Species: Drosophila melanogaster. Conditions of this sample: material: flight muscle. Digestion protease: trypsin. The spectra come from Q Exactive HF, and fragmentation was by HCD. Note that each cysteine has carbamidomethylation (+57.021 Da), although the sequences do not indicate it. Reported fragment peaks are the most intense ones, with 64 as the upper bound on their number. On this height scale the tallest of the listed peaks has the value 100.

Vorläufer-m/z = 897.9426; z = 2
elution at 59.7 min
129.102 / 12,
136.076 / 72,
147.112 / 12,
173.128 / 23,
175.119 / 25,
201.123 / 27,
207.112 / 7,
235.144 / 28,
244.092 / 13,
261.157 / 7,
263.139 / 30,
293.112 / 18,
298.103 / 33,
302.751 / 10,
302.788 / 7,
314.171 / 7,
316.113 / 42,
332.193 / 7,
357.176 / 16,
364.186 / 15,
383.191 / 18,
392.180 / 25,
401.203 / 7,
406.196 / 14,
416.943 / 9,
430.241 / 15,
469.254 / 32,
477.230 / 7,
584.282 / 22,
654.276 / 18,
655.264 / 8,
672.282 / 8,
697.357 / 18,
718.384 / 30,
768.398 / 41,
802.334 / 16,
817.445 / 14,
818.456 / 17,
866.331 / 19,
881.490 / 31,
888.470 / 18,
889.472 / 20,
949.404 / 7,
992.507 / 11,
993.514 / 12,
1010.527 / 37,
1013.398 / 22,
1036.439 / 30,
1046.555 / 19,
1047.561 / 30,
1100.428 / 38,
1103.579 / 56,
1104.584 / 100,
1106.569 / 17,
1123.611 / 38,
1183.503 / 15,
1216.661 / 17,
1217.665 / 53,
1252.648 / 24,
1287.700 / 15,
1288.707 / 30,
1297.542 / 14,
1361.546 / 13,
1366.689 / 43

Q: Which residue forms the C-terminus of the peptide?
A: Lysine [K].

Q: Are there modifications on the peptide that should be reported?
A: Nope.

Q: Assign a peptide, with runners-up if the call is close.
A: EADINELEIALDHANK
Match confidence: high

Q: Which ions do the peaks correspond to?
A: 129.102 [y1-H2O], 147.112 [y1], 261.157 [y2], 298.103 [b3-H2O], 314.171 [EIA internal], 316.113 [b3], 332.193 [y3], 357.176 [INE internal], 469.254 [y4], 584.282 [y5], 654.276 [b6-H2O], 655.264 [b6-NH3], 672.282 [b6], 697.357 [y6], 768.398 [y7], 881.490 [y8], 992.507 [y9-H2O], 993.514 [y9-NH3], 1010.527 [y9], 1106.569 [y10-NH3], 1123.611 [y10], 1252.648 [y11], 1366.689 [y12]

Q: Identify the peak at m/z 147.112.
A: The ion observed at m/z 147.112 is y1. It represents the last residue (K), charge 1+.

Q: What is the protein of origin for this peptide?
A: Myosin heavy chain, muscle (Mhc, P05661), residues 1618 to 1633 (not unique: other genes encoding it, 1).

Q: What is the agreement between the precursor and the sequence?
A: With a calculated m/z of 897.9471, the error comes to -5.0 ppm.